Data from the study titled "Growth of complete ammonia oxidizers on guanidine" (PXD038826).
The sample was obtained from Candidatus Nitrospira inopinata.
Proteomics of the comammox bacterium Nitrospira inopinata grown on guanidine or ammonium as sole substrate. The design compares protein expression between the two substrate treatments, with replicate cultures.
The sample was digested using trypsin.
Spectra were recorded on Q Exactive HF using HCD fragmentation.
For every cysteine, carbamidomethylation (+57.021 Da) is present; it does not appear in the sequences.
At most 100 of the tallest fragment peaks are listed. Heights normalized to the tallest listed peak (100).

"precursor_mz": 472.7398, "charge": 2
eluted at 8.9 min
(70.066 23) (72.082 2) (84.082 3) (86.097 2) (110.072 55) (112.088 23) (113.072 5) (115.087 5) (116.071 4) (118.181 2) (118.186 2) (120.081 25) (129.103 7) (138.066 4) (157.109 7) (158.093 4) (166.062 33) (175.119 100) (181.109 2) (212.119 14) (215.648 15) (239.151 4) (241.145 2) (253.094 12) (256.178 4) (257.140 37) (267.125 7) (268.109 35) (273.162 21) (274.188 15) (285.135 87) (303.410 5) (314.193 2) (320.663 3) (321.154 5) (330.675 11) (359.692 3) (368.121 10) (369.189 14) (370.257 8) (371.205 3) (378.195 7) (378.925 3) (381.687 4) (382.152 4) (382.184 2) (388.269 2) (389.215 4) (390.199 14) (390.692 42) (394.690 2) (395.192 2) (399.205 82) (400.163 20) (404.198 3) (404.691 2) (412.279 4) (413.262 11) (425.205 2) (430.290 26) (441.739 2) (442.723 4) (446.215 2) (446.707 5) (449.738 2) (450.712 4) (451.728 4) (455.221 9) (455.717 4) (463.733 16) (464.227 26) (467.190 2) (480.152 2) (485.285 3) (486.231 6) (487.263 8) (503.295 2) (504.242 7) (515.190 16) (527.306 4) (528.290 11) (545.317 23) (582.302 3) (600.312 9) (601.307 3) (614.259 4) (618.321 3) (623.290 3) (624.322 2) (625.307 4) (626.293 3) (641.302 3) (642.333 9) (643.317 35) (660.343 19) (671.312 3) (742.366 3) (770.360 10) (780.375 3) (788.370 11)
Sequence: FHDDVRR (99%)
Modifications: none | Elemental formula: C40H61N15O12 | Mass error: +2.8 ppm | Bond coverage: 6 of 6 | Order not fixed by the main ion series: none
Marked peaks: imm(V) (72.082) | imm(H) (110.072) | imm(R-NH3) (112.088) | imm(F) (120.081) | y1-H2O (157.109) | y1-NH3 (158.093) | y1 (175.119) | int HD (253.094) | int VR (256.178) | a2 (257.140) | b2-H2O (267.125) | y4 2+ (273.162) | b2 (285.135) | y2-NH3 (314.193) | y5 2+ (330.675) | int HDD (368.121) | int DVR (371.205) | b3-H2O (382.152) | y6-H2O 2+ (390.199) | y6-NH3 2+ (390.692) | y6 2+ (399.205) | b3 (400.163) | y3-H2O (412.279) | y3-NH3 (413.262) | y3 (430.290) | precursor-H2O 2+ (463.733) | precursor-NH3 2+ (464.227) | int HDDV (467.190) | int DDVR (486.231) | b4 (515.190) | y4-H2O (527.306) | y4-NH3 (528.290) | y4 (545.317) | b5 (614.259) | y5-H2O (642.333) | y5-NH3 (643.317) | y5 (660.343) | a6 (742.366) | b6 (770.360) | y6-NH3 (780.375)